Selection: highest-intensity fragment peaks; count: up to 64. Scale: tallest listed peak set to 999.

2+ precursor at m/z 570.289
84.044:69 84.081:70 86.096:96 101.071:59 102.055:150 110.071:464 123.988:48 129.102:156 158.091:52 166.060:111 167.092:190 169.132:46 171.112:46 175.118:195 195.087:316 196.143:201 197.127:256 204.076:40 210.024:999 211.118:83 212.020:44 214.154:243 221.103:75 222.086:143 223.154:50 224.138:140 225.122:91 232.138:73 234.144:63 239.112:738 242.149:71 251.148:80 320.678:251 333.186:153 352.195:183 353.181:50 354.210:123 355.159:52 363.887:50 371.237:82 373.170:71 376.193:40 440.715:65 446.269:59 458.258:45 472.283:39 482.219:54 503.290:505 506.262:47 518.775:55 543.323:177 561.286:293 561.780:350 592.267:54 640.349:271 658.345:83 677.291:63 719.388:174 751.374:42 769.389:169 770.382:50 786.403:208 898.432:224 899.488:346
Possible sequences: {"QLEEHGITGR": 0.99}
Molecular formula: C47H78N16O17 | Monoisotopic mass: 1138.5731 Da | Protein's organism: Nitrospira moscoviensis | Precursor neutral mass: 1138.563 Da
Fragment ions: E-H2O immonium (84.044) | L/I immonium (86.096) | a1 (101.071) | E immonium (102.055) | H immonium (110.071) | y1-NH3 (158.091) | HG-CO internal (167.092) | GI internal (171.112) | y1 (175.118) | HG internal (195.087) | a2 (214.154) | b2-H2O (224.138) | b2-NH3 (225.122) | y2 (232.138) | b2 (242.149) | y6(2+) (320.678) | y3 (333.186) | b3-H2O (353.181) | y7-H2O(2+) (376.193) | y8-H2O(2+) (440.715) | y4 (446.269) | b4-H2O (482.219) | y5 (503.290) | y9(2+) (506.262) | precursor-H2O(2+) (561.286) | precursor-NH3(2+) (561.780) | y6 (640.349) | b6-NH3 (677.291) | y7-H2O (751.374) | y7 (769.389) | y8 (898.432)
Another precursor seems to contribute: THLQDATPVR (2+, m/z 569.30): b2 (239.112) | b3 (352.195) | y3 (371.237) | y4 (472.283) | y5 (543.323) | y6 (658.345) | y7 (786.403) | y8 (899.488)

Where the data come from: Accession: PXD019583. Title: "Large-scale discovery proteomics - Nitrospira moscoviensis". Sample: Nitrospira moscoviensis. Recorded for this sample: run type: fraction series; strain: M-1; genome: NZ_CP011801.1; material: cells; medium: NOB mineral salts medium with nitrite; setting: membrane bioreactor, steady state; extract: soluble protein fraction, high pH reversed-phase fractionated; fraction: high pH fraction 2. Peptides were produced with trypsin as the protease. Analysis was carried out on Q Exactive.